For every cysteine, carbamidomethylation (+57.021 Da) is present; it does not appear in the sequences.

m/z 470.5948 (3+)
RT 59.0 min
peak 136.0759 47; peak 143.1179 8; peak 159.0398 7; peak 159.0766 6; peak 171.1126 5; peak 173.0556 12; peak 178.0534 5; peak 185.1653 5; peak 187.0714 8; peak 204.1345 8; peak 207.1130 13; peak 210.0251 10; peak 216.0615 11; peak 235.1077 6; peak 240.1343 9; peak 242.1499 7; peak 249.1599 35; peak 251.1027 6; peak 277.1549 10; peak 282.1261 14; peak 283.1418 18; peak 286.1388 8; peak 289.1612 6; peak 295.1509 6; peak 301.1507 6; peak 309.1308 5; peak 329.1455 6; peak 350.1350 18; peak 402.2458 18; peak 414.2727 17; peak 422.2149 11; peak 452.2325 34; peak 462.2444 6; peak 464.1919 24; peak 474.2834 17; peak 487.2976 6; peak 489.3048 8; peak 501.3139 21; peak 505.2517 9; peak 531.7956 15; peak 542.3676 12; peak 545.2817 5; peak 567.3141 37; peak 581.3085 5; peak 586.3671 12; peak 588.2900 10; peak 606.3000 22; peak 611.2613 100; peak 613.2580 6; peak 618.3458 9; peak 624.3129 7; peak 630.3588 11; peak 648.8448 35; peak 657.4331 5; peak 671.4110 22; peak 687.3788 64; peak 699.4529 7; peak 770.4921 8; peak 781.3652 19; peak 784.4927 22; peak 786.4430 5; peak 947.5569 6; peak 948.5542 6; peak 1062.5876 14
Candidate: IYADYLEKPLGK (high)
Calculated mass: 1408.7602 Da
Precursor error: +1.7 ppm
Intensity explained: 34%
Bonds covered: 9 of 11
Interpreted peaks:
136.0759  Imm-Y
204.1345  y2
249.1599  a2
277.1549  b2
350.1350  int(YAD)
414.2727  y4
474.2834  y8^2
531.7956  y9^2
542.3676  y5
567.3141  y10^2
648.8448  y11^2
671.4110  y6
784.4927  y7
947.5569  y8
948.5542  y8 M+1
1062.5876  y9

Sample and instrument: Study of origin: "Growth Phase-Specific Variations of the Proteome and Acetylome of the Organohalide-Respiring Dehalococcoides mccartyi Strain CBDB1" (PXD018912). Origin (species): Dehalococcoides mccartyi CBDB1. Experimental condition: strain: CBDB1; material: cells; medium: carbonate-buffered synthetic medium with acetate, hydrogen and 1,2,3-trichlorobenzene. The digest was prepared with trypsin.